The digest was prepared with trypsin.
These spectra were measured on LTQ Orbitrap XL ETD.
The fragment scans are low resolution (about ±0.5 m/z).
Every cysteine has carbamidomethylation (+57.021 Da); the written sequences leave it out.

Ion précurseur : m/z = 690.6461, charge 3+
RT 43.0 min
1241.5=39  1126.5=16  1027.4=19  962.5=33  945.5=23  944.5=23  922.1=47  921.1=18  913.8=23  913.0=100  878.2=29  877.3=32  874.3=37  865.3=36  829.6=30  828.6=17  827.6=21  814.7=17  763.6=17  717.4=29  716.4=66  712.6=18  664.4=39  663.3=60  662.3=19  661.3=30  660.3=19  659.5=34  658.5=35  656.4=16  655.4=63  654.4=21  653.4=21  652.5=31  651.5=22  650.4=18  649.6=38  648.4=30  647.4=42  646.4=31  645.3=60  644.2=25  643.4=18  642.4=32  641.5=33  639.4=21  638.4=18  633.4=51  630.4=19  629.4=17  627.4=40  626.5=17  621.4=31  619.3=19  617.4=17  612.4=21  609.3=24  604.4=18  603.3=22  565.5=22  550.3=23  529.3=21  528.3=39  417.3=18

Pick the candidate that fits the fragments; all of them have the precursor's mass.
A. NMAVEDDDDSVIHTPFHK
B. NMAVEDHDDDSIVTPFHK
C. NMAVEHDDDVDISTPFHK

C
The matched b and y ions number 9 for A, 9 for B and 14 for C.

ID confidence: very strong
Ion assignments:
m/z 528.3: y4+
m/z 612.4: y5-NH3+ or b11-H2O++
m/z 621.4: b11++
m/z 629.4: y5+
m/z 654.4: a6+
m/z 716.4: y6+
m/z 717.4: y6+ iso1
m/z 763.6: y13++
m/z 829.6: y7+
m/z 877.3: y15++
m/z 913.0: y16++
m/z 944.5: y8+
m/z 962.5: b17++
m/z 1027.4: b9+
m/z 1126.5: b10+
m/z 1241.5: b11+